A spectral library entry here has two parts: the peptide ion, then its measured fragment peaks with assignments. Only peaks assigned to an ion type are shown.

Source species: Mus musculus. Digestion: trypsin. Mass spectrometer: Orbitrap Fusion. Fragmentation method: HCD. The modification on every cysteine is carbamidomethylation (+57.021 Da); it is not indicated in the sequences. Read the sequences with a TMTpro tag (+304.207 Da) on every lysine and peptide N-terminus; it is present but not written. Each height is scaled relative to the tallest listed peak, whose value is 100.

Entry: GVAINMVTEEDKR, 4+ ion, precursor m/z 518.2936
104.0533 9 M immonium
175.1196 11 y1
218.0966 6 internal NM-28
228.1348 4 internal IN
246.0913 4 internal NM
304.2154 38 y2^2+
361.7285 4 y3^2+
362.2372 17 b1
426.2497 4 y4^2+
433.3112 11 a2
461.3060 55 b2
490.7719 5 y5^2+
504.3490 9 a3
532.3432 100 b3
541.2959 45 y6^2+
590.8297 36 y7^2+
617.4323 5 a4
645.4266 23 b4
656.3495 16 y8^2+
704.8585 9 y9-17^2+
713.3712 26 y9^2+
759.4694 29 b5
890.5095 3 b6
Assignment confidence: very strong, 99%

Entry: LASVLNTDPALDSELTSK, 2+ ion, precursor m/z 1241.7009
305.2152 33 cleaved tag
390.3063 18 a1
418.2998 74 b1
451.3215 50 y1
489.3371 31 b2
538.3524 22 y2
576.3702 47 b3
639.4053 36 y3
647.4437 21 a4
657.4250 21 b4-18
675.4392 30 b4
752.4850 28 y4
788.5223 42 b5
902.5670 32 b6
968.5651 26 y6
1003.6183 31 b7
1118.6440 100 b8
1232.6962 20 precursor-18^2+
1364.7589 59 y10
Assignment confidence: very strong, 99%